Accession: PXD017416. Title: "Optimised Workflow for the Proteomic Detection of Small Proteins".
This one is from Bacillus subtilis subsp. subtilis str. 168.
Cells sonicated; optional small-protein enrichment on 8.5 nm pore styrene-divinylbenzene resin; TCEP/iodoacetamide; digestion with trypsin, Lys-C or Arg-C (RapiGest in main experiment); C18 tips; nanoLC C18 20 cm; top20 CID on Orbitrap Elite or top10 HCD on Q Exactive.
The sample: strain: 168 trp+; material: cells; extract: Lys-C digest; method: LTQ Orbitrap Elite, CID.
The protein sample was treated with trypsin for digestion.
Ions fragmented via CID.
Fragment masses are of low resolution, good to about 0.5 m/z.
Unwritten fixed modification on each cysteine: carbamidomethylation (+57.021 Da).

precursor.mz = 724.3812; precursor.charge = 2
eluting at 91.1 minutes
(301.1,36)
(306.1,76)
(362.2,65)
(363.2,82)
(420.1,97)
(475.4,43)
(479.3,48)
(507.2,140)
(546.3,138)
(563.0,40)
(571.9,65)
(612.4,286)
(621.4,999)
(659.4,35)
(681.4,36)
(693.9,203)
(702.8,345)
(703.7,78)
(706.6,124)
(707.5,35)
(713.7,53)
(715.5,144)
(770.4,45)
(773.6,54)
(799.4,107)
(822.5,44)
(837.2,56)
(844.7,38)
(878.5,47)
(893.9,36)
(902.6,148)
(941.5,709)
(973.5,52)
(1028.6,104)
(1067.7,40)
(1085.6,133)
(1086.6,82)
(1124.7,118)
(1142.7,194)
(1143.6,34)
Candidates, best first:
#1 (+43.01)-YVGGSPANIAIGSAK [85%]
#2 other [15%]
Modifications: carbamylation on the N-terminus
Calculated monoisotopic mass: 1446.7467 Da
Share of listed intensity explained: 75%
Backbone bonds with an ion: 11 of 14
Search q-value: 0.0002
From protein: 5-dehydro-2-deoxygluconokinase (iolC, P42414)
Position in protein: 41-55
Order not fixed by the main ion series: P6-A7, S13-K15
Interpreted peaks: 362.2 (y4), 475.4 (y5 +I), 546.3 (y6 +A), 659.4 (y7 +I), 773.6 (y8 +N), 941.5 (y10 +PA), 1028.6 (y11 +S), 1085.6 (y12 +G), 1142.7 (y13 +G), 571.9 (y13^2), 621.4 (y14^2 +V), 306.1 (b2 +(+43.01)-YV), 363.2 (b3 +G), 420.1 (b4 +G), 507.2 (b5 +S), 902.6 (b9), 973.5 (b10 +A), 1086.6 (b11 +I), 1143.6 (b12 +G), 1067.7 (y12-H2O), 1124.7 (y13-H2O), 612.4 (y14-H2O^2), 479.3 (a5), 715.5 (precursor-H2O^2)